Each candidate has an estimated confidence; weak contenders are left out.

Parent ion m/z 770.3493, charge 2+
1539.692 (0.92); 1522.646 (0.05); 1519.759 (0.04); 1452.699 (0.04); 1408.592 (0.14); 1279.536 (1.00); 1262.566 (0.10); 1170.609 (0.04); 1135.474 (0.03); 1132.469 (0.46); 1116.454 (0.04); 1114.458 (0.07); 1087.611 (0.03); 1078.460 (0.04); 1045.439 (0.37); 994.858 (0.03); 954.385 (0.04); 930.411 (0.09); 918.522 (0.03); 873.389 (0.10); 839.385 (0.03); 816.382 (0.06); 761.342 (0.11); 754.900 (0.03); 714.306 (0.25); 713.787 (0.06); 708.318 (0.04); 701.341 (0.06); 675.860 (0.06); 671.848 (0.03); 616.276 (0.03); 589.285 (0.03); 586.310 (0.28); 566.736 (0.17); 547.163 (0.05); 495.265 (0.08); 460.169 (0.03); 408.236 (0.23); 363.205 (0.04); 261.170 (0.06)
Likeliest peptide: IFFSN(+0.98)GGDDPWQR
How sure: 0.99
Next best: none
Elemental formula: C70H94N18O22; Calculated monoisotopic mass: 1538.6790 Da; Precursor error: +3.3 ppm; Backbone bonds with an ion: 7 of 12; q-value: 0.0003
Peak assignments: {"408.236": "b3+", "495.265": "b4+", "566.736": "y10++", "586.310": "y4+", "701.341": "y5+", "761.342": "p-H2O++", "873.389": "y7+", "930.411": "y8+", "954.385": "b9+", "1045.439": "y9+", "1114.458": "y10-H2O+", "1132.469": "y10+", "1279.536": "y11+", "1408.592": "y12-H2O+", "1539.692": "p+"}

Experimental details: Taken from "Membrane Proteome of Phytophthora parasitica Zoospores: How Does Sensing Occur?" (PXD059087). The material is from Phytophthora nicotianae. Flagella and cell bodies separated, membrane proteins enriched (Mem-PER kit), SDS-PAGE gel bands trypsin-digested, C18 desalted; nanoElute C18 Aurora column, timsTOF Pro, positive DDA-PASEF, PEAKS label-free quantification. The proteins underwent trypsin digestion. The data come from timsTOF Pro.